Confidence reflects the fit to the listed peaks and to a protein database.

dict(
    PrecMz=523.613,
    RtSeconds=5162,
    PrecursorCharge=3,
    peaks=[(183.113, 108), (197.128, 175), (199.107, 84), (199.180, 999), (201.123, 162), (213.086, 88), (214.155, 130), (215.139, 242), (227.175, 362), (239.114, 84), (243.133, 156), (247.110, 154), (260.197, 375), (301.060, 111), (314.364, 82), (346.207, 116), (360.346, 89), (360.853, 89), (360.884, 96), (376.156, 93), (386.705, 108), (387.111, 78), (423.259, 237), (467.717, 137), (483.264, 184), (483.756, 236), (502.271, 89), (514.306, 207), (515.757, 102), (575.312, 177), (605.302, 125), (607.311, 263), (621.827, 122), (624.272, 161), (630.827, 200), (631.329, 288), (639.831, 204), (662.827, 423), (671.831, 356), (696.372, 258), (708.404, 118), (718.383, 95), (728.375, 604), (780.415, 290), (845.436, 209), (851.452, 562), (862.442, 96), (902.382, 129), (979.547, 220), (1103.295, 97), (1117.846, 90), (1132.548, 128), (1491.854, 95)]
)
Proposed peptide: ILESM[Oxidation]KAEEVYLK
Estimated confidence: 0.99
Chemical formula: C70H117N15O23S
Backbone bonds with an ion: 8 of 12
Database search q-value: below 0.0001
From protein: ExbD/TolR family protein (CT0634, Q8KEQ2)
Position in protein: 88-100
Observed mass: 1567.817 Da
Order taken from the database: S4-M5, E8-V10, L12-K13
Fragment assignments: a2 (199.180), y12++ (728.375), y7 (851.452), y11-H2O++ (662.827), y2 (260.197), b2 (227.175), y11++ (671.831), y6 (780.415), y10++ (607.311), y12-CH4SO++ (696.372), internal-LE-CO (215.139), y3 (423.259), y8 (979.547), y11-CH4SO++ (639.831), y10-CH4SO++ (575.312), internal-LE (243.133), b6 (718.383)

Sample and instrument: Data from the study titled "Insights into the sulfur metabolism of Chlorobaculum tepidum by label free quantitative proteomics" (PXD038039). The sample originates from Chlorobaculum tepidum TLS. Experimental condition: material: whole cell lysate; time: 40 hours post incubation. Proteolysis was carried out with trypsin. Peptides were fragmented with HCD.